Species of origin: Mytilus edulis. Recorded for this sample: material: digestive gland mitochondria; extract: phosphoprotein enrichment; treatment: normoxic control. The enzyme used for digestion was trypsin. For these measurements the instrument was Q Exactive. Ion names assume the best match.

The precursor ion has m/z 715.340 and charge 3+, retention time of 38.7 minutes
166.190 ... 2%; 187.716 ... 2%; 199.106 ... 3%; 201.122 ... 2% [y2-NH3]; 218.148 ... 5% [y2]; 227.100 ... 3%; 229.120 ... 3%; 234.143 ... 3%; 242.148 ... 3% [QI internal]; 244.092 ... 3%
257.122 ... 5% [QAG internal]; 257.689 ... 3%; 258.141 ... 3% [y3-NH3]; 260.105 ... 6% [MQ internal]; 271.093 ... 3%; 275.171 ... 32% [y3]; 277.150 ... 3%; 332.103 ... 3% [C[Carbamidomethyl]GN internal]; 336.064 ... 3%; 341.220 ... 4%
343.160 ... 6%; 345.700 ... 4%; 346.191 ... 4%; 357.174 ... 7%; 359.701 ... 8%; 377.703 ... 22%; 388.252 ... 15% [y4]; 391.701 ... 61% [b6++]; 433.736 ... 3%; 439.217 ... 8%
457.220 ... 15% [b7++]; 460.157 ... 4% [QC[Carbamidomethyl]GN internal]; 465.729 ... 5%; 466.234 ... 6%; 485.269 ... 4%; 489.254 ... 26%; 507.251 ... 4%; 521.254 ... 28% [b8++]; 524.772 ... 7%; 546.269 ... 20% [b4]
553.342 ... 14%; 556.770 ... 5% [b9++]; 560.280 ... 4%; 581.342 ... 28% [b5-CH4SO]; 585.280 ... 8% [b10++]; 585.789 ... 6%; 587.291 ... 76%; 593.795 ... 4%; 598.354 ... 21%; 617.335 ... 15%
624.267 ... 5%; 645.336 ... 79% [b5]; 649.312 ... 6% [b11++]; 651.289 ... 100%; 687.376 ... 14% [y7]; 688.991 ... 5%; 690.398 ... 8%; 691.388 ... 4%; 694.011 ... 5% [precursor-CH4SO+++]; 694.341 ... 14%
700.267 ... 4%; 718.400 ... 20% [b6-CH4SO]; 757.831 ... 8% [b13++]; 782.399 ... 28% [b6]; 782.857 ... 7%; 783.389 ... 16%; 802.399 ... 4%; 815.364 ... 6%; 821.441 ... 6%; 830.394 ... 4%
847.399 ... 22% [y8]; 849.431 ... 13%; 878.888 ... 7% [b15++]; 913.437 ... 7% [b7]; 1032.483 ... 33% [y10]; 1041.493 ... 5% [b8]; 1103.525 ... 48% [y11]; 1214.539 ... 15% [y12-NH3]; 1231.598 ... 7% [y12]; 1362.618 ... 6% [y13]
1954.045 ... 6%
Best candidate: M[Oxidation]REIVHMQAGQC[Carbamidomethyl]GNQIGAK
Estimated probability: 0.99
Runners-up: none
PTMs: oxidation on M1 and carbamidomethylation on C12
Calculated mass: 2143.0085 Da
Residues the ladder does not order: M1-I4, N14-Q15, A18-K19